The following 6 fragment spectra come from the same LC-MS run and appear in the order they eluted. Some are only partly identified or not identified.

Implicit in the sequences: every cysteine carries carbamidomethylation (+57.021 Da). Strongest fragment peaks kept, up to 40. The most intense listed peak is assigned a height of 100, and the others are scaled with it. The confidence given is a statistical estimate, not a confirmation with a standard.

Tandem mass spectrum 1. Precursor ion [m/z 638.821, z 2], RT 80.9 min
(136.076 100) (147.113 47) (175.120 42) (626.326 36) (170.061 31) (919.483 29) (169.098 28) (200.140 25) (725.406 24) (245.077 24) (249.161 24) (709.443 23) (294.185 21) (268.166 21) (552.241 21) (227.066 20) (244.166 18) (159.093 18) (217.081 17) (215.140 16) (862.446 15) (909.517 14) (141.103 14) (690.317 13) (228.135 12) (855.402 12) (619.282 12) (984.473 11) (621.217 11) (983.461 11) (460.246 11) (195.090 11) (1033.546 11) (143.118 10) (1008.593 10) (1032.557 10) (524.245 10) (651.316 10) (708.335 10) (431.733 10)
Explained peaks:
- y1, 147.113
- y2, 294.185
- y5, 626.326
- y6, 725.406
- y7, 862.446
- y7^2+, 431.733
- y8, 919.483
- y8^2+, 460.246
- y9, 1032.557
- b2, 245.077
- b5, 552.241
- b6, 651.316
- b7, 708.335
- b8, 855.402
- b9, 983.461
- b2-H2O, 227.066
- b7-H2O, 690.317
- a2, 217.081
- a5, 524.245
- int GH, 195.090
- b9 M+1, 984.473
Top hit: (ac)-DSLGHVGFQFK
ID confidence: likely

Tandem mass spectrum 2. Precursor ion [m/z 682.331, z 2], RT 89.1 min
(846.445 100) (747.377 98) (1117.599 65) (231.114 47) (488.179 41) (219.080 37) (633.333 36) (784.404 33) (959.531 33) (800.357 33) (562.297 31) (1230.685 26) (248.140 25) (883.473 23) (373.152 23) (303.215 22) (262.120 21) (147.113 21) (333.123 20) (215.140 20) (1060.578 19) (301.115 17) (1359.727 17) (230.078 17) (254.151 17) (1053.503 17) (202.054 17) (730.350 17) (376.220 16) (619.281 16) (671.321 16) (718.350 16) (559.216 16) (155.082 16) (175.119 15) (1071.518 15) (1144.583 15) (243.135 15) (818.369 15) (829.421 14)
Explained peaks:
- y1, 147.113
- y3, 376.220
- y6, 784.404
- y7, 883.473
- y9, 1144.583
- b2, 219.080
- b3, 333.123
- b2-CH4SO, 155.082
Top hit: AM(ox)NFVFNFTQK at M+1
ID confidence: near certain

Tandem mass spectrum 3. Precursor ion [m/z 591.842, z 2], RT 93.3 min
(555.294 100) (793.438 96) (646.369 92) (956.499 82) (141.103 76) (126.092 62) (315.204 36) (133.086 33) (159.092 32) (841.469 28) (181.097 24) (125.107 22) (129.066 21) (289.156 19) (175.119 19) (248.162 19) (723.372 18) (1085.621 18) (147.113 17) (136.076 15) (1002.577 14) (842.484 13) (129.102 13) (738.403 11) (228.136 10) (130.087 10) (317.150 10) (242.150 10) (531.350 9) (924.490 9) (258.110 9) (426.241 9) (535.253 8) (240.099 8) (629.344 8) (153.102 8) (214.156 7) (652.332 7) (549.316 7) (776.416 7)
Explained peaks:
- y1, 175.119
- y7, 841.469
- b2, 242.150
- a2, 214.156
- imm. W, 159.092
Top hit: QLVPAWLQAR at M+1
ID confidence: long shot

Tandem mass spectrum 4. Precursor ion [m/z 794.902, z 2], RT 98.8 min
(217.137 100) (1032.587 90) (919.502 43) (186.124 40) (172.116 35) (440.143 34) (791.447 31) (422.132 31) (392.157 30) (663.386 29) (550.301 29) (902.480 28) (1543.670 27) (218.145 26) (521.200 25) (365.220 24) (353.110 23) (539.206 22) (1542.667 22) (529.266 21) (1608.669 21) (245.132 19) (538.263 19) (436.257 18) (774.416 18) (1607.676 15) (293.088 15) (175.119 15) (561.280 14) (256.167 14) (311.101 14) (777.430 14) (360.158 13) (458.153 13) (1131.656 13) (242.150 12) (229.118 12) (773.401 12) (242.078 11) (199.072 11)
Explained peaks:
- y3, 365.220
- y4, 436.257
- y5, 550.301
- y6, 663.386
- y7, 791.447
- y8, 919.502
- y9, 1032.587
- y10, 1131.656
- b3, 242.078
- b5, 458.153
- y7-NH3, 774.416
- y8-NH3, 902.480
- b4-H2O, 353.110
- b5-H2O, 440.143
- b6-H2O, 539.206
- int LQ, 242.150
Top hit: D(-h2o)GSESVLQQLNAFAK
ID confidence: toss-up
Close rivals: DGSE(-h2o)SVLQQLNAFAK, long shot; DGS(-h2o)ESVLQQLNAFAK, long shot
The fragments leave the site open.

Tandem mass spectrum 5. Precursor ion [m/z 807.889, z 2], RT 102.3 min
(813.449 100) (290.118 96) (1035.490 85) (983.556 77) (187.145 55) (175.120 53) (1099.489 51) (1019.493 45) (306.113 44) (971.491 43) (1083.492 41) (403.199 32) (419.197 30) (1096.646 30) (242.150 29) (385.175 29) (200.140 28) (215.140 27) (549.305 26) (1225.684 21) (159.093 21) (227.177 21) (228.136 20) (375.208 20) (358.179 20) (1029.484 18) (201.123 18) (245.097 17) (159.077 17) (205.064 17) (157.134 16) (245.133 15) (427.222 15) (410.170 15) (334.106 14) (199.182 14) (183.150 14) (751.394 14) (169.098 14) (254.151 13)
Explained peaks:
- y1, 175.120
- y6, 751.394
- y8, 1029.484
- b2, 228.136
- a2, 200.140
- imm. W, 159.093
Top hit: NLEEVYDYWGGIR at M+1
ID confidence: long shot

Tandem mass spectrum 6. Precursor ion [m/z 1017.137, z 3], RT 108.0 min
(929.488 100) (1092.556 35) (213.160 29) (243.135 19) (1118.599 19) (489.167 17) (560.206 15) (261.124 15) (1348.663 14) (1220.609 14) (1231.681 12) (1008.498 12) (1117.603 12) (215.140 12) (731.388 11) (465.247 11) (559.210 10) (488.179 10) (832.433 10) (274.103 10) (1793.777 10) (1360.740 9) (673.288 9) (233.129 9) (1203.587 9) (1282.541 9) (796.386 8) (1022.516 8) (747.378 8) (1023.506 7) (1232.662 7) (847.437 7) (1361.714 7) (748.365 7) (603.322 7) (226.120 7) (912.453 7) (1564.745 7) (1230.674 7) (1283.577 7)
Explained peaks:
- y4, 603.322
- y6, 731.388
- y7, 832.433
- y8, 929.488
- y8^2+, 465.247
- y9, 1092.556
- y10, 1220.609
- y12, 1348.663
- y14, 1564.745
- b2, 243.135
- y8-NH3, 912.453
- y10-NH3, 1203.587
- b11-H2O, 1282.541
- a2, 215.140
- int YP-CO, 233.129
- int YP, 261.124
- int SEG, 274.103
- int PDEM(ox), 489.167
Top hit: IEFGPDEM(ox)TYTLASEGAQYPTGAWLER at M+1
ID confidence: very likely

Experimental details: Material from Bombyx mori was analysed. Digestion enzyme: trypsin. Instrument: Orbitrap Exploris 480 (fragmentation by HCD).